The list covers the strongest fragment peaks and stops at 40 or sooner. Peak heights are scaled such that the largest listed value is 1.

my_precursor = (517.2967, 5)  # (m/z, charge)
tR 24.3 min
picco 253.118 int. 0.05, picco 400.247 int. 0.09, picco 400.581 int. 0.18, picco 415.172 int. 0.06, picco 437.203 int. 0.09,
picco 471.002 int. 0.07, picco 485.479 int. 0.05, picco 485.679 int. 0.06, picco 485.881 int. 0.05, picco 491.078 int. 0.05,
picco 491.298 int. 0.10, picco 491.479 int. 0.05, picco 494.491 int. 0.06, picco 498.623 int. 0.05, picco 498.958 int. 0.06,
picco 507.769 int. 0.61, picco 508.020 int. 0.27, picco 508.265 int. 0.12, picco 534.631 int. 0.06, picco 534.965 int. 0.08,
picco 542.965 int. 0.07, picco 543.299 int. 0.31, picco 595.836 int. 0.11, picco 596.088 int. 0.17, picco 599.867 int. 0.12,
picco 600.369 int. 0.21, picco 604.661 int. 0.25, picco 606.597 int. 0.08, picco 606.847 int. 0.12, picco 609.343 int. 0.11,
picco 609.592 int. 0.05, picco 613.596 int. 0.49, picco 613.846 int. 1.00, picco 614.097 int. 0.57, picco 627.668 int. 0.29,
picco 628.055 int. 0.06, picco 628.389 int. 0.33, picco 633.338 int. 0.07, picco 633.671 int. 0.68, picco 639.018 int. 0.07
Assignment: DKKRVKPEIHVYPADHPKAVAAL
Probability correct: 45%
Alternative assignments: VPLPQQRPAAVAAEEPQAKRQKVA, 15%
More than one peptide fits the precursor and some of the fragments.
Neutral mass: 2581.447 Da
Ion assignments, assuming the first: y15^3 534.631, b8^2 491.298, b12^3 498.623, b12^3+i 498.958, y15^3+i 534.965

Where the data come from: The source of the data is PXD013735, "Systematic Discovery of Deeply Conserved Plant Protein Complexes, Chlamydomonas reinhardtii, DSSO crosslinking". The sample is from Chlamydomonas reinhardtii. Conditions of this sample: run type: fraction series; strain: UTEX 90; material: whole-cell native extract; treatment: DSSO crosslinking (0.5 mM, 1 hour); extract: size exclusion chromatography fraction of native extract; fraction: SEC fraction 15. Proteolysis was carried out with chymotrypsin. Fragmentation was carried out by CID, with Orbitrap Fusion Lumos as the instrument.